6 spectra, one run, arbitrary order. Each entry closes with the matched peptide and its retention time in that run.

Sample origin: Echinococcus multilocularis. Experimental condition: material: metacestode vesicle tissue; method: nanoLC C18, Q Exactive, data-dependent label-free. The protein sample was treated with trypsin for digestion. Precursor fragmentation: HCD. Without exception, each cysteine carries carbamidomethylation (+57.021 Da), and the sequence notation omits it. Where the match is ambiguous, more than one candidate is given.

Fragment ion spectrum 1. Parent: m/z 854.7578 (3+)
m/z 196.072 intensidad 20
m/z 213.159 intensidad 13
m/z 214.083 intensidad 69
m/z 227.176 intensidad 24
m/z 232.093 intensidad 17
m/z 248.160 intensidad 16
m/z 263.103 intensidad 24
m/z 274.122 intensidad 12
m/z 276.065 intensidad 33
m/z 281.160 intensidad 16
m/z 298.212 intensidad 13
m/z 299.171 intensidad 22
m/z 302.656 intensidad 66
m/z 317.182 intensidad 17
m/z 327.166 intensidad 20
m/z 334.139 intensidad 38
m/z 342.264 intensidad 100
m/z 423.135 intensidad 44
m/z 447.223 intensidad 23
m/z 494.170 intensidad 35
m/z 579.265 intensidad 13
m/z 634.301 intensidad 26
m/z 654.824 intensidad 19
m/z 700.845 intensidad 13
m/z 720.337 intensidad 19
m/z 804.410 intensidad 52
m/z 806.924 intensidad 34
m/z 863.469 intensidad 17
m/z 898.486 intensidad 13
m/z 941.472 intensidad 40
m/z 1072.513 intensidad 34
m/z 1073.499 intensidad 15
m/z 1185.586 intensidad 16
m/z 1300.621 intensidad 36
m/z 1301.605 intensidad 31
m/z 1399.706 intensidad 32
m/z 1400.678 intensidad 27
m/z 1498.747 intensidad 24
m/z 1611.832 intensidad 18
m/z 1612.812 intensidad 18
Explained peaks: y2 +TK 248.160, y5 +EEQ 634.301, y7 +GI 804.410, y8 +H 941.472, y9 +M 1072.513, y10 +I 1185.586, y11 +D 1300.621, y12 +V 1399.706, y13 +V 1498.747, y14 +L 1611.832, y16(2+) +AI 898.486, b3 +GSS 232.093, b3-H2O 214.083, b4-H2O 327.166, int. AIL 298.212, int. DFA 334.139, int. CDF 423.135, int. DFAI 447.223, int. CDFA 494.170
Candidate sequences:
1. GSSLCDFAILVVDIMHGIEEQTK (near certain, 99%)
Eluted at 52.6 min

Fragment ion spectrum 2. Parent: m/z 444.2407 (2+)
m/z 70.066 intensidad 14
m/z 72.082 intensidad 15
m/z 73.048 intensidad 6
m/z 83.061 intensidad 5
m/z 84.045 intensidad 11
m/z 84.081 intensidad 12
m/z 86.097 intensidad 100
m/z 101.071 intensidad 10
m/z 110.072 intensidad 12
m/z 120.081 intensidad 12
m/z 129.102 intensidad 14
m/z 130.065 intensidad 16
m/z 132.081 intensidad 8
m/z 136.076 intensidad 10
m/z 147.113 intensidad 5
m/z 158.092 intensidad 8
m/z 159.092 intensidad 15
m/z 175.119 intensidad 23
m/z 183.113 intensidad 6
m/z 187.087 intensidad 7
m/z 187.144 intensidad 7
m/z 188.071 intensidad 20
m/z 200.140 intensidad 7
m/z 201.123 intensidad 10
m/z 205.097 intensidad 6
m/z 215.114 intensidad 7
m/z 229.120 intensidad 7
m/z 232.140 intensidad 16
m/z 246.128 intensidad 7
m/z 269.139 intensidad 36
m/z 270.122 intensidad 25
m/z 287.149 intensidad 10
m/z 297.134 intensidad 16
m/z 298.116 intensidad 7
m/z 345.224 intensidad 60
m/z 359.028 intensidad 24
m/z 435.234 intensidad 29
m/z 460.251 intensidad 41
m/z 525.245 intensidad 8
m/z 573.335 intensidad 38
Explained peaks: y1 +R 175.119, y2 +G 232.140, y3 +L 345.224, y4 +D 460.251, y5 +L 573.335, y1-NH3 158.092, y2-NH3 215.114, b2-H2O 297.134, b2-NH3 298.116, b4-H2O 525.245, a1 101.071, a2 287.149, precursor-H2O(2+) 435.234, int. LD-CO 201.123, int. LD 229.120, immonium Q-NH3 84.045, immonium L/I 86.097, immonium W 159.092
Candidate sequences:
1. QWLDLGR (near certain, 99%)
Eluted at 30.9 min

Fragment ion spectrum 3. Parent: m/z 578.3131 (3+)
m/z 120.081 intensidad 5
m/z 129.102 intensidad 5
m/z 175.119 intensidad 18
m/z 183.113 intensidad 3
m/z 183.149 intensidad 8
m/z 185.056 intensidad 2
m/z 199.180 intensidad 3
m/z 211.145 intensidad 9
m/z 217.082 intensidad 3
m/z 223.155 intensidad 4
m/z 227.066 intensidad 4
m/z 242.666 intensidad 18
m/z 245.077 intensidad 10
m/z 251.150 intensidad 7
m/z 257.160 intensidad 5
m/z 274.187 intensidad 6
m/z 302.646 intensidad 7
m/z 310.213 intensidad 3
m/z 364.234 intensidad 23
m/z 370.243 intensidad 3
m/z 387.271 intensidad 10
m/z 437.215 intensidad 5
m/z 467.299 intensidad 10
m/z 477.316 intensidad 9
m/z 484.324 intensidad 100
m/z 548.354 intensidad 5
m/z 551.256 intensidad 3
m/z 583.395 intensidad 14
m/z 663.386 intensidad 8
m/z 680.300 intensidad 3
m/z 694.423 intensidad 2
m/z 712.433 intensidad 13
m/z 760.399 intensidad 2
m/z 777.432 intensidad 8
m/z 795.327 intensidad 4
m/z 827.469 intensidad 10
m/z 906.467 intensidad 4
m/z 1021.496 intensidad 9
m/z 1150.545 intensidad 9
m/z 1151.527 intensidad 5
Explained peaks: y1 +R 175.119, y2 +V 274.187, y3 +L 387.271, y4 +P 484.324, y4(2+) 242.666, y5 +V 583.395, y6 +E 712.433, y7 +D 827.469, b3 +LIH 364.234, b4 +L 477.316, b5 +A 548.354, b6 +D 663.386, b7 +N 777.432, b8 +E 906.467, b9 +D 1021.496, b10 +E 1150.545, y2-NH3 257.160, y3-NH3 370.243, y4-NH3 467.299, y6-H2O 694.423, b7-NH3 760.399, a2 199.180, int. PL-CO 183.149, int. PL 211.145, int. ED-CO 217.082, int. IH-CO 223.155, int. ED-H2O 227.066, int. ED 245.077, int. IH 251.150, int. VPL 310.213, int. HLAD 437.215
Candidate sequences:
1. LIHLADNEDEVPLVR (near certain, 99%)
Eluted at 32.3 min

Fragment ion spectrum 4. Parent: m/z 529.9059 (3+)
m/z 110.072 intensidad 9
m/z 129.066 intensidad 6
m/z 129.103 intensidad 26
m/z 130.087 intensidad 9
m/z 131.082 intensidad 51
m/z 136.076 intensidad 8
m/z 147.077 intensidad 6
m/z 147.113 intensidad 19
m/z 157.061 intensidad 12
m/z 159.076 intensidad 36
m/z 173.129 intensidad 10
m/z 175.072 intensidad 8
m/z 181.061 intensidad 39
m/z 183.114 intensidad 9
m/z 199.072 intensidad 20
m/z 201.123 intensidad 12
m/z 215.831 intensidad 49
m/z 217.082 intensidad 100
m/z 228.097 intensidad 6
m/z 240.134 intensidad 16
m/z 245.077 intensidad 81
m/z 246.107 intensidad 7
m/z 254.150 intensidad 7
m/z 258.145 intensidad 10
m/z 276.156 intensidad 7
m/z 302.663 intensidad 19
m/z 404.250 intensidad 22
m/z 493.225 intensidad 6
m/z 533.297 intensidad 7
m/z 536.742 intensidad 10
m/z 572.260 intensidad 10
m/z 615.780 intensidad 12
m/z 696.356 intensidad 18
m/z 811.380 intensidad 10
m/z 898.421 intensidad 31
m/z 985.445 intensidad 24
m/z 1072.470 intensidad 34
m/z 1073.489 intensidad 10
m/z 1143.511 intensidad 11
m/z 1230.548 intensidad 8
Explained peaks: y1 +K 147.113, y2 +E 276.156, y3 +K 404.250, y4 +E 533.297, y5 +Y 696.356, y6 +D 811.380, y7 +S 898.421, y8 +S 985.445, y8(2+) 493.225, y9 +S 1072.470, y9(2+) 536.742, y10 +A 1143.511, y10(2+) 572.260, y11 +S 1230.548, y11(2+) 615.780, b2 +DE 245.077, y1-H2O 129.103, y1-NH3 130.087, y2-H2O 258.145, a2 217.082, int. SA-CO 131.082, int. SS-CO 147.077, int. SS-H2O 157.061, int. SA 159.076, int. IS-CO 173.129, int. SS 175.072, int. IS-H2O 183.114, int. IS 201.123, int. SAS-H2O 228.097, int. SAS 246.107, immonium Y 136.076
Candidate sequences:
1. DEISASSSDYEKEK (near certain, 99%)
Eluted at 18.2 min

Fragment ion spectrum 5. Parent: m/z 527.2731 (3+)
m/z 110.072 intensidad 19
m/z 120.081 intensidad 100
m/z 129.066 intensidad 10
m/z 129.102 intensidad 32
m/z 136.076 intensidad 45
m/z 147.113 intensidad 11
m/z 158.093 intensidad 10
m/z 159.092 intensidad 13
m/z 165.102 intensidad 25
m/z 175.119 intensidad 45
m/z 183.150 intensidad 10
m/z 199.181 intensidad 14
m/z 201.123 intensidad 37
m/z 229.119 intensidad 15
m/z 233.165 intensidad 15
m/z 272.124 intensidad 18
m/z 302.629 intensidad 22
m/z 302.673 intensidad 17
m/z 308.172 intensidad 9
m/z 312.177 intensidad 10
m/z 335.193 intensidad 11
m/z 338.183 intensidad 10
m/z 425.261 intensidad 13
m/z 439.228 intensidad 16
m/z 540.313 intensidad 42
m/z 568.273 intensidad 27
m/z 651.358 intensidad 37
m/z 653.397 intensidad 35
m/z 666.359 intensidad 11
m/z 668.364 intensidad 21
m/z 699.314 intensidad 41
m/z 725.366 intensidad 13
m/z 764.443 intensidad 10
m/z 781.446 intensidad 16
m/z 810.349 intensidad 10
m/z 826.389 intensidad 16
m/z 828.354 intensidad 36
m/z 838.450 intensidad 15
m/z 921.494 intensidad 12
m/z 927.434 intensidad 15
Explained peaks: y1 +R 175.119, y2 +Y 338.183, y3 +T 439.228, y4 +E 568.273, y5 +M 699.314, y6 +E 828.354, y7 +V 927.434, b6 540.313, b7 +I 653.397, y1-NH3 158.093, y6-H2O 810.349, immonium Y 136.076
Candidate sequences:
1. SGKGPIIVEMETYR (very likely, 90%)
Probably co-isolated: GDVLAYVTSK (2+), giving y1 147.113, b3 272.124, y3 335.193, y6 668.364, y7 781.446
Eluted at 29.7 min

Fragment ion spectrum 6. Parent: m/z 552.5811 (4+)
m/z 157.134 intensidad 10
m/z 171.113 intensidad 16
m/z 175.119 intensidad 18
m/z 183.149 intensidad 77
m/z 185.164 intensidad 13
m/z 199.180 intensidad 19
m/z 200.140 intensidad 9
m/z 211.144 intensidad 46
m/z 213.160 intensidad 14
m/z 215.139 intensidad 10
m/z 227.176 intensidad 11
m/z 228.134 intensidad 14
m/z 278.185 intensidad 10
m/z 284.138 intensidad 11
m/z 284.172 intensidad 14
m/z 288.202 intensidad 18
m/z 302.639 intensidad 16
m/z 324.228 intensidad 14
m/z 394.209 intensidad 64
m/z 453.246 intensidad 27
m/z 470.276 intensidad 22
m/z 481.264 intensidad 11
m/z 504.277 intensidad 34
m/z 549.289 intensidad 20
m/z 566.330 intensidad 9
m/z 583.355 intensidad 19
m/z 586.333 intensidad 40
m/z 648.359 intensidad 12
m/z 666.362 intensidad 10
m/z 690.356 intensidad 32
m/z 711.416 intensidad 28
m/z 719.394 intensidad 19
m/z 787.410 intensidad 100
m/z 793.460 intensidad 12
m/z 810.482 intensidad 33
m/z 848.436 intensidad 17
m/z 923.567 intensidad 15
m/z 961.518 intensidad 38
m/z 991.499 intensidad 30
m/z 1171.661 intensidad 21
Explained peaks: y2 +HK 284.172, y4 +HQ 549.289, y5 +V 648.359, y6 +A 719.394, y7 +E 848.436, y8 +L 961.518, y8(2+) 481.264, y10 +PI 1171.661, y10(2+) 586.333, b4 470.276, b5 +I 583.355, b6 +Q 711.416, b7 +V 810.482, b8 +I 923.567, b4-NH3 453.246, b5-NH3 566.330, b7-NH3 793.460, int. IIP 324.228
Candidate sequences:
1. KINNIQVIIPILEAVHQHK (near certain, 99%)
Eluted at 40.0 min